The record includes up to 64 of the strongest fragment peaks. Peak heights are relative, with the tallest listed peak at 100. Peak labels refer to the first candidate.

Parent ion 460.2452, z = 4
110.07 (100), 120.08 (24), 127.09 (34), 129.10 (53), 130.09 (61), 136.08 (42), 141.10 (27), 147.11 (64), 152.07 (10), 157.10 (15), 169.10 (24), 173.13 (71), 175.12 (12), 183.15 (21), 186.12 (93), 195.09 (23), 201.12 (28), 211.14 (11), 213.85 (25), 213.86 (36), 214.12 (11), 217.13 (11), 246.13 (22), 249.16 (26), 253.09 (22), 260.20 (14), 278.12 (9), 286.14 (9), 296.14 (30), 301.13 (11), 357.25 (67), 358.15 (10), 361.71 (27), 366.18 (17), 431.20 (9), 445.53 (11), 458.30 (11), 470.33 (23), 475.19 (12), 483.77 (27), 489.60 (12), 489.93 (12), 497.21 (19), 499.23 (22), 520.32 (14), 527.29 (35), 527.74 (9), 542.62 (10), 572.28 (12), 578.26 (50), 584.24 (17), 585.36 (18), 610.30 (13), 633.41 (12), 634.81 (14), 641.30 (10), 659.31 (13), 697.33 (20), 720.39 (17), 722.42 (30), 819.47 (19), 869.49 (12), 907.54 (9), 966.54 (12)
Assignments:
* 147.11 = y1 +K
* 260.20 = y2 +L
* 357.25 = y3 +P
* 470.33 = y4 +I
* 585.36 = y5 +D
* 722.42 = y6 +H
* 361.71 = y6++
* 869.49 = y7 +F
* 966.54 = y8 +P
* 483.77 = y8++
* 527.29 = y9++ +S
* 489.60 = y12+++ +HYI
* 214.12 = b2 +NV
* 129.10 = y1-H2O
* 130.09 = y1-NH3
* 186.12 = a2
* 173.13 = int. VT-CO
* 183.15 = int. IP-CO
* 195.09 = int. GH
* 201.12 = int. VT
* 211.14 = int. IP
* 253.09 = int. HD
* 278.12 = int. TGH-H2O
* 296.14 = int. TGH
* 301.13 = int. HY
* 358.15 = int. GHY
* 366.18 = int. HDI
* 497.21 = int. PFHD
* 610.30 = int. PFHDI
* 110.07 = immonium H
* 120.08 = immonium F
* 136.08 = immonium Y
* 489.93 = y12+++ iso1
Best match: NVTGHYISPFHDIPLK
How sure: very strong, 99%
Mods: none
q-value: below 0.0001
Organism: Homo sapiens
Residues whose order the peaks leave open: N1-V2, T3-G4, H5-I7

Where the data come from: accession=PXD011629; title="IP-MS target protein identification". Sample details: material: SDS-PAGE gel band of immunoprecipitate; treatment: immunoprecipitation with monoclonal antibody; extract: antibody pull-down, in-gel digest. The protease used was trypsin. How were the ions fragmented? By HCD.